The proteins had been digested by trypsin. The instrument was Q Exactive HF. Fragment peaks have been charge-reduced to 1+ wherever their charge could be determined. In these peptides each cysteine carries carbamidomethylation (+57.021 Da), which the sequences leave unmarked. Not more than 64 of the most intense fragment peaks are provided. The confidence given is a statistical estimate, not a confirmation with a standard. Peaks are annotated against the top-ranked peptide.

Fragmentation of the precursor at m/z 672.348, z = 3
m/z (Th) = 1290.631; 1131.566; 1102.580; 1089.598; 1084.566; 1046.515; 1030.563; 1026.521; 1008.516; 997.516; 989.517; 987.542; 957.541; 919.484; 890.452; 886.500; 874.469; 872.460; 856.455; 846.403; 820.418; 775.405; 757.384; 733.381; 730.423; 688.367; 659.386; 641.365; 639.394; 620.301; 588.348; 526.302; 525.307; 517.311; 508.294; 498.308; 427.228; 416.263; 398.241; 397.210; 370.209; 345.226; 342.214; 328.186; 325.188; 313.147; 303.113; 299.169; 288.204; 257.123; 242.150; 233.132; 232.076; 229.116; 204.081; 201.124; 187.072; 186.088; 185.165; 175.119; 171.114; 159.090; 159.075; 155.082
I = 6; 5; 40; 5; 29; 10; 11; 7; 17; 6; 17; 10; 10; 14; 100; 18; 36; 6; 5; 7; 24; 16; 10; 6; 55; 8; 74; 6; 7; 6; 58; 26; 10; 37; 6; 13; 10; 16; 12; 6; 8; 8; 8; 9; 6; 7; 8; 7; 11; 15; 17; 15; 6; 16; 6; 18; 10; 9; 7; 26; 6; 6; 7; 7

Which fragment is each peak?
y1 +R at 175.12, y3 +AV at 345.23, y4 +A at 416.26, y5 +T at 517.31, y6 +A at 588.35, y7 +A at 659.39, y8 +A at 730.42, y9 +C at 890.45, y10 +V at 989.52, b3 +AGG at 186.09, b4 +A at 257.12, b5 +L at 370.21, b6 +G at 427.23, b7 +V at 526.30, b13 at 1026.52, b7-H2O at 508.29, b13-H2O at 1008.52, a5 at 342.21, a7 at 498.31, int(GT) at 159.08, int(LG) at 171.11, int(TV) at 201.12, int(CA-CO) at 204.08, int(CA) at 232.08, int(GAL) at 242.15, int(CAA) at 303.11

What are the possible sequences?
AGGALGVLGGDGTVCAAATAAVR, probability 0.99

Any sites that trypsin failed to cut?
No site was missed.

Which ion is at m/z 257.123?
At m/z 257.123: b4, corresponding to the first 4 residues (AGGA), charge 1+.

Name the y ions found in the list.
y1, y3, y4, y5, y6, y7, y8, y9 and y10.

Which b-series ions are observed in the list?
b3, b4, b5, b6, b7 and b13.